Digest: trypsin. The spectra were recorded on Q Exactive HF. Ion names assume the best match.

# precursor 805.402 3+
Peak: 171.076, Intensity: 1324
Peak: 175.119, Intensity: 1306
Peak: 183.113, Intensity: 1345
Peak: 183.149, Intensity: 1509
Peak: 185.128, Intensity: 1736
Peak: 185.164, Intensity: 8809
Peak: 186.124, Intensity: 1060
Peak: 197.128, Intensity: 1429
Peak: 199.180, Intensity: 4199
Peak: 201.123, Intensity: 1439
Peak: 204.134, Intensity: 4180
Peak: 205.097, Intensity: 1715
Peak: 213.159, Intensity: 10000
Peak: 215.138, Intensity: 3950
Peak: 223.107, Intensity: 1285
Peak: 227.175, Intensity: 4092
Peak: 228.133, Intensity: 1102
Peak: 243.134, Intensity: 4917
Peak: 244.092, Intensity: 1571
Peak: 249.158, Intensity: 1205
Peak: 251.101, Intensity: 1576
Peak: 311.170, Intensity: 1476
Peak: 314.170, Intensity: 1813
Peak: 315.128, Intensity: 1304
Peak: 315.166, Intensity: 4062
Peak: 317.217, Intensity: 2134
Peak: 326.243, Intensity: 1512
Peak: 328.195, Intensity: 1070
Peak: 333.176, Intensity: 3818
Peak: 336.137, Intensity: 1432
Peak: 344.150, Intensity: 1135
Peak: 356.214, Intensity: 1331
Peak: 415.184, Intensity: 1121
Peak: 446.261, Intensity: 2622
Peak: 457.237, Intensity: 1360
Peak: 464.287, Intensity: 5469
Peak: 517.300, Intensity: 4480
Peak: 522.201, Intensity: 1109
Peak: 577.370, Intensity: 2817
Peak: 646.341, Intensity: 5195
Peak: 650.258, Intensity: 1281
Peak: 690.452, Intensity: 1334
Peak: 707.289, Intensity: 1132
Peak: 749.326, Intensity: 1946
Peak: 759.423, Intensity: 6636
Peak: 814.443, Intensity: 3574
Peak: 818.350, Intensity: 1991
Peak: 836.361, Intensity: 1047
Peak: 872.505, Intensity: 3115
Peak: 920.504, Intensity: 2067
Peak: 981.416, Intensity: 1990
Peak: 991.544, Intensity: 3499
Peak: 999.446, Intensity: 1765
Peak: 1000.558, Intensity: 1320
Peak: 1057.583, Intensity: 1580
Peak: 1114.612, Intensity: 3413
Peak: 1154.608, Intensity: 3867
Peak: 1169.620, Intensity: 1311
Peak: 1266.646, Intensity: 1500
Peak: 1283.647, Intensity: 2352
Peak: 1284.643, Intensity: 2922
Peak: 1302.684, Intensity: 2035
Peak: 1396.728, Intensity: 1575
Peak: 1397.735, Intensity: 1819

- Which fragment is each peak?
  186.124 = y2-H2O, 204.134 = y2, 205.097 = b2, 314.170 = int. LEA, 315.128 = int. ADQ, 315.166 = y3-H2O, 333.176 = y3, 336.137 = b3, 356.214 = int. LLE, 446.261 = y4, 517.300 = y5, 522.201 = b5, 646.341 = y6, 650.258 = b6, 749.326 = b7, 759.423 = y7, 818.350 = b8-H2O, 836.361 = b8, 872.505 = y8, 981.416 = b9-H2O, 1000.558 = y10, 1057.583 = y11, 1114.612 = y12, 1302.684 = y14

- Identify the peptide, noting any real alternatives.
  FGMADQVSYISTGGGALLEAIEGK
Confidence: 0.99
Likely co-fragmented peptide: VLLEYADDIIFGLK [z=2] - 213.159 = b2, 317.217 = y3, 326.243 = b3, 464.287 = y4, 577.370 = y5, 690.452 = y6, 920.504 = y8, 991.544 = y9, 1154.608 = y10, 1283.647 = y11, 1396.728 = y12